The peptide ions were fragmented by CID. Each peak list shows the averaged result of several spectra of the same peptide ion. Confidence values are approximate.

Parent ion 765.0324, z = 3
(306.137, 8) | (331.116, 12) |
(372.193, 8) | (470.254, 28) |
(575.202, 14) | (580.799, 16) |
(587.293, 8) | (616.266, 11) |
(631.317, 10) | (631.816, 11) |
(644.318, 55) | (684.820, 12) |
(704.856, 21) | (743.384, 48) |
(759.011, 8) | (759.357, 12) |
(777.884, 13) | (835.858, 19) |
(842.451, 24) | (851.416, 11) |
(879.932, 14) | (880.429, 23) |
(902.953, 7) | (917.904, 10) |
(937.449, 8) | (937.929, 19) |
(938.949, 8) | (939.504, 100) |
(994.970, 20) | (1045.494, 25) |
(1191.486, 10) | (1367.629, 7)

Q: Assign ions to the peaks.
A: b3 306.137, internal TND 331.116, y6²⁺ 372.193, y8²⁺ 470.254, b6-NH3 575.202, y4 587.293, y5 644.318, y6 743.384, parent-H2O³⁺ 759.011, parent-NH3³⁺ 759.357, y13²⁺ 777.884, y7 842.451, y14²⁺ 851.416, y15²⁺ 879.932, y15²⁺ 13C 880.429, y16²⁺ 937.449, y8 939.504, b11 1191.486

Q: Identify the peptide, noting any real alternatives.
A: GFTNDGFFFTGYPVVGFQHR, probability 0.99

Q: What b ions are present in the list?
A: b3 and b11.

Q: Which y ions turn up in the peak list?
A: y4, y5, y6, y7, y8, y13, y14, y15 and y16.

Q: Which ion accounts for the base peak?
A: The signal at m/z 939.504 corresponds to y8, namely the last 8 residues (PVVGFQHR), charge 1+.

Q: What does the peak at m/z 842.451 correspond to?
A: At m/z 842.451 the ion is y7, which denotes the last 7 residues (VVGFQHR), charge 1+.